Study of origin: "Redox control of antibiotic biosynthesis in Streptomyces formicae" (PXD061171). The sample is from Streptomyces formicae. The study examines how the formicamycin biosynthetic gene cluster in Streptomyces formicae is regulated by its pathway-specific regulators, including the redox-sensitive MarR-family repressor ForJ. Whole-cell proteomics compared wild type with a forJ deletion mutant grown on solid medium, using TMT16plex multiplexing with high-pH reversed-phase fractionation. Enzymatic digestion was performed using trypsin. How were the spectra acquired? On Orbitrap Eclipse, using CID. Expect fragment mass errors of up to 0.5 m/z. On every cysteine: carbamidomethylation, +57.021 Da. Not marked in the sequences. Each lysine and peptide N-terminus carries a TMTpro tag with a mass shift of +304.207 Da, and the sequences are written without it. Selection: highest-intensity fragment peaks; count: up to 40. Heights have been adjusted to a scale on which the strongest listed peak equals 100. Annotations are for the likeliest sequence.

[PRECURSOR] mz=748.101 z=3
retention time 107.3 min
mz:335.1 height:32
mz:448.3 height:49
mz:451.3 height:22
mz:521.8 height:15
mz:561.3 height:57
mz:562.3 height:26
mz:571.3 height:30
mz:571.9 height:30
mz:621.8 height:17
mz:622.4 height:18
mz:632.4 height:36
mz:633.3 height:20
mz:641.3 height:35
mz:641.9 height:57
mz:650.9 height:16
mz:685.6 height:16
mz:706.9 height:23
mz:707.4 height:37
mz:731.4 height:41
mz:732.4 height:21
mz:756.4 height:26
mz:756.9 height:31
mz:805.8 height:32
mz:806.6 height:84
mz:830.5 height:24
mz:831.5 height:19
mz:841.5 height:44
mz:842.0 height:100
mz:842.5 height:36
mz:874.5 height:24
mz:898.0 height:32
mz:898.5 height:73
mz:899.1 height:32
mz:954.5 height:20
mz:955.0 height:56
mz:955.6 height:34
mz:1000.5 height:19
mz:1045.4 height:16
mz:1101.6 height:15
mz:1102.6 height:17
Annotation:
335.1 y2 +CR
448.3 y3 +L
561.3 y4 +L
632.4 y5 +A
731.4 y6 +V
830.5 y7 +V
1000.5 y9 +GL
1101.6 y10 +T
806.6 y15^2
874.5 b6
521.8 b8^2 +PA
571.3 b9^2 +V
621.8 b10^2 +T
707.4 b12^2 +GL
756.9 b13^2 +V
805.8 b14^2 +V
842.0 b15^2 +A
898.5 b16^2 +L
955.0 b17^2 +L
641.3 b11-H2O^2
562.3 y4 iso1
633.3 y5 iso1
732.4 y6 iso1
Rank 1: AVVGQDPAVTGLVVALLCR (near certain, 99%)
Molecular formula: C93[13C]7H173N25[15N]2O28S; Monoisotopic mass: 2241.2840 Da; Explained intensity: 66%; Bonds covered: 11 of 18; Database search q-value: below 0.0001; Protein: MoxR-like ATPase (KY5_3182, A0A291Q8S5); Taxon: Streptomyces formicae; Observed mass: 2241.281 Da; Residues whose order the peaks leave open: A1-G4, Q5-D6, P7-A8, G11-L12, C18-R19